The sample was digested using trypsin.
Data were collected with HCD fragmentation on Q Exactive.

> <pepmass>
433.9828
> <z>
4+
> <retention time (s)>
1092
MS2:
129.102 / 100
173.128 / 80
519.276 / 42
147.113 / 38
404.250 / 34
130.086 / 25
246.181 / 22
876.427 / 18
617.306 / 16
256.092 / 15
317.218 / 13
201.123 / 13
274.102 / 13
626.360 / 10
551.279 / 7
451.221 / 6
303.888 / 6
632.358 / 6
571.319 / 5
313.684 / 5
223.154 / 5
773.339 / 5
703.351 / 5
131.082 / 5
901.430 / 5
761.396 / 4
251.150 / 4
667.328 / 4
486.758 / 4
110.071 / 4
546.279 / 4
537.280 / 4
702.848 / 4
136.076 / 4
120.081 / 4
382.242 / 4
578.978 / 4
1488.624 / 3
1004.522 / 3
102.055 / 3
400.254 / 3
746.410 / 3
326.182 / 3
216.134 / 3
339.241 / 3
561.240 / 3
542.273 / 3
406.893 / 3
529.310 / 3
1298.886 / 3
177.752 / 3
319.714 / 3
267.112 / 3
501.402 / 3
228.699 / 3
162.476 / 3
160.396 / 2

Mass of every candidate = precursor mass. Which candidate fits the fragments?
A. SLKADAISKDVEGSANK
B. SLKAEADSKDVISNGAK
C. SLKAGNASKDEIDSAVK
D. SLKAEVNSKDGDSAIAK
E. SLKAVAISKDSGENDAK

C: SLKAGNASKDEIDSAVK. Matches (b and y ions) = 6 for A, 5 for B, 17 for C, 5 for D and 5 for E.

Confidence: 99%
Explained peaks:
y1	147.113
y2	246.181
y3	317.218
y4	404.250
y5	519.276
y6	632.358
y7	761.396
y8	876.427
y9	1004.522
y10^2	546.279
y13^2	667.328
y14^2	702.848
b2	201.123
b4	400.254
b6	571.319
b10^2	486.758
b11^2	551.279
y1-H2O	129.102
y1-NH3	130.086
y10-H2O^2	537.280
b4-H2O	382.242
b11-H2O^2	542.273
a2	173.128
internal SK	216.134
internal DSA-H2O	256.092
internal DSA	274.102
E immonium	102.055
y14^2 M+1	703.351